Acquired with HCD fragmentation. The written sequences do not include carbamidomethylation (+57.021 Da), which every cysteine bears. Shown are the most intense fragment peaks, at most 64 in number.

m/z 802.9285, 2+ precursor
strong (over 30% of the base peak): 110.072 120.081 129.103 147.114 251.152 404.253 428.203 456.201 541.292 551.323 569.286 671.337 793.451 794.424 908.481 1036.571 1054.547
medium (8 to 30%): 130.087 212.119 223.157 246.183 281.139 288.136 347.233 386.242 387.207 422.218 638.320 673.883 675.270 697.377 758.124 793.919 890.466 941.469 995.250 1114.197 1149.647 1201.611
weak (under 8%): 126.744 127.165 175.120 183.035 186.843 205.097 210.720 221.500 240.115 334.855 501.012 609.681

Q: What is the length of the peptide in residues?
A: Length: 15 residues.

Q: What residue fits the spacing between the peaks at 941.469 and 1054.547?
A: The step is 113.078; leucine or isoleucine (L/I) has residue mass 113.084 and matches it.

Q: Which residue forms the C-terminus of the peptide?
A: Residue: lysine (K).

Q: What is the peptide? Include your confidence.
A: FGGGHIKDELFGTVK
ID confidence: 99%

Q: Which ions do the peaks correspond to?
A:
mz,ion
110.072,imm. H
120.081,imm. F
129.103,y1-H2O
130.087,y1-NH3
147.114,y1
205.097,b2
223.157,internal HI-CO
246.183,y2
251.152,internal HI
347.233,y3
386.242,y4-H2O
404.253,y4
456.201,b5
541.292,a6
551.323,y5
569.286,b6
671.337,b13-H2O++
697.377,b7
793.451,y7
793.919,precursor-H2O++
794.424,precursor-NH3++
890.466,y8-H2O
908.481,y8
941.469,b9
1036.571,y9
1054.547,b10
1149.647,y10
1201.611,b11